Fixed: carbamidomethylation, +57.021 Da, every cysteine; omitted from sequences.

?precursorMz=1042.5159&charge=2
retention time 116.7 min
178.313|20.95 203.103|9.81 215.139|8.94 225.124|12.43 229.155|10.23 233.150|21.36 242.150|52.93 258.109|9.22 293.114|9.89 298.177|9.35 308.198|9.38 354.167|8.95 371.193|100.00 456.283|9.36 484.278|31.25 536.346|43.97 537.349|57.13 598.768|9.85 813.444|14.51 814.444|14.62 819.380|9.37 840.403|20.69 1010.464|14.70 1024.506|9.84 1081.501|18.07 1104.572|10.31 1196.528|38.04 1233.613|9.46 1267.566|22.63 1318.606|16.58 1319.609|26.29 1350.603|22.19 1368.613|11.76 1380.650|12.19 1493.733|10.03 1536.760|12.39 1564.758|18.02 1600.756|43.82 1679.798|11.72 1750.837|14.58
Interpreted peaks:
m/z 233.150: y2 +TL
m/z 1600.756: y15
m/z 242.150: b2 +LQ
m/z 371.193: b3 +E
m/z 484.278: b4 +L
m/z 1104.572: b10
m/z 1233.613: b11 +E
m/z 1380.650: b12 +M(ox)
m/z 1493.733: b13 +L
m/z 1564.758: b14 +A
m/z 1679.798: b15 +N(deam)
m/z 840.403: b15^2+
m/z 1750.837: b16 +A
m/z 215.139: y2-H2O
m/z 1536.760: y15-CH4SO
m/z 225.124: b2-NH3
m/z 354.167: b3-NH3
m/z 456.283: a4
m/z 203.103: internal TT
m/z 258.109: internal QE
Sequence: LQELPGSEHIEM(ox)LAN(deam)ATTL, probability 98%
Molecular formula: C89H146N22O33S | Calculated mass: 2083.0143 Da | Precursor error: +1.4 ppm | Explained intensity: 52% | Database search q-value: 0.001 | Source protein: Lysosomal phospholipase A and acyltransferase (PLA2G15, Q8NCC3) | Taxon: Homo sapiens | Order not fixed by the main ion series: L1-Q2, P5-I10, T18-L19

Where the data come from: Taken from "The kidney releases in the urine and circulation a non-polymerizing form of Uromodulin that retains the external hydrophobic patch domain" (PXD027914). Sample from Homo sapiens. Sample conditions: method: Orbitrap Fusion Lumos, chymotrypsin digest, EThcD. Enzyme used for proteolysis: chymotrypsin. The fragments were produced by HCD.